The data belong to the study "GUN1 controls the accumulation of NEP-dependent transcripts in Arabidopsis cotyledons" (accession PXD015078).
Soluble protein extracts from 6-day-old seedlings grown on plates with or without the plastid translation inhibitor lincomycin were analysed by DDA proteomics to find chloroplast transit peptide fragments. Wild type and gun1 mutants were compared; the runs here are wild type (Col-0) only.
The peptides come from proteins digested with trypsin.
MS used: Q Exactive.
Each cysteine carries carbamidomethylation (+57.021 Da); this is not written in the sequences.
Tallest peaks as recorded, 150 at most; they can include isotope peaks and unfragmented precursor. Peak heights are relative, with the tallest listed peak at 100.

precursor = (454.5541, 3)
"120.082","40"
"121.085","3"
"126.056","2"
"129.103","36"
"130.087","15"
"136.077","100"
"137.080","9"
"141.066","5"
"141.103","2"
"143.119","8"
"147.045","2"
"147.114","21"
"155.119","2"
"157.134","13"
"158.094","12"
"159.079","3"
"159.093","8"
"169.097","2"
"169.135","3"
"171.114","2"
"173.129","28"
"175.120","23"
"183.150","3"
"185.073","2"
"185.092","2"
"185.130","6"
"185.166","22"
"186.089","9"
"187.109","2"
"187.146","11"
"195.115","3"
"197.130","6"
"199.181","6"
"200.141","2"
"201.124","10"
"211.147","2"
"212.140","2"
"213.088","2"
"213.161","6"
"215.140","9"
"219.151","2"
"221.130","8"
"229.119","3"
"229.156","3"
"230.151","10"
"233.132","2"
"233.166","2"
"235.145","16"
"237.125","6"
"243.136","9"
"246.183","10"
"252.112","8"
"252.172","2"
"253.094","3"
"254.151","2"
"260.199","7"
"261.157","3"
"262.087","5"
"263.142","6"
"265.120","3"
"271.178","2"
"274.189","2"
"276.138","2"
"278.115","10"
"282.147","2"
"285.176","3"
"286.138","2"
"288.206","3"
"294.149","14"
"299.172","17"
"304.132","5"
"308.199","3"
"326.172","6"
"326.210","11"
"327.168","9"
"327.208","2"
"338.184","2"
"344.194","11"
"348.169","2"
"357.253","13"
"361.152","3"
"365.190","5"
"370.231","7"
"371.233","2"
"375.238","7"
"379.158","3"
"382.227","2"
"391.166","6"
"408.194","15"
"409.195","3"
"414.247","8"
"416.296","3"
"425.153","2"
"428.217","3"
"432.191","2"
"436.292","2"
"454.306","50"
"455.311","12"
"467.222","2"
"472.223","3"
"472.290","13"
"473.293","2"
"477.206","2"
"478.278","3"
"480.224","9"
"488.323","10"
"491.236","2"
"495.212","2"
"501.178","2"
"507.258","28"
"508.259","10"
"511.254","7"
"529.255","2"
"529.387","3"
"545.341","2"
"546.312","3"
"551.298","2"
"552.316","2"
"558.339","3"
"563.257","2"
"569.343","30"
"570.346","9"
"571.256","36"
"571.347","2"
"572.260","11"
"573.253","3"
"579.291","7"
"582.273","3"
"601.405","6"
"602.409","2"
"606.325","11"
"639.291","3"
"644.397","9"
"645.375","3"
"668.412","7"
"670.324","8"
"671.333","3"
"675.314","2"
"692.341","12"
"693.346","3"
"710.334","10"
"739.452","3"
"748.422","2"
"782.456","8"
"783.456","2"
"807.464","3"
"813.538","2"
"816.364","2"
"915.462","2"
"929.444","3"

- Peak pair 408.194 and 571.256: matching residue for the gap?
  That is a gap of 163.062, so it matches tyrosine (Y) (residue mass 163.063).

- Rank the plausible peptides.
  NALETYVYNM[+15.9949]K
Probability: 0.99

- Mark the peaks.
  129.103: y(1)-H2O, 130.087: y(1)-NH3, 136.077: Imm-Y, 137.080: Imm-Y 13C, 147.114: y(1), 158.094: a(2), 186.089: b(2), 230.151: y(2)-CH4SO, 271.178: a(3), 276.138: y(2)-H2O, 282.147: b(3)-NH3, 294.149: y(2), 299.172: b(3), 344.194: y(3)-CH4SO, 391.166: y(3)-NH3, 408.194: y(3), 409.195: y(3) 13C, 425.153: internal-YNM[+15.9949], 428.217: b(4), 507.258: y(4)-CH4SO, 508.259: y(4)-CH4SO 13C, 511.254: b(5)-H2O, 529.255: b(5), 571.256: y(4), 572.260: y(4) 13C, 606.325: y(5)-CH4SO, 670.324: y(5), 671.333: y(5) 13C, 816.364: y(6)-NH3

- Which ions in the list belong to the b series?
  b2, b3, b4 and b5.

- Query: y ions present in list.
  y1, y2, y3, y4 and y5.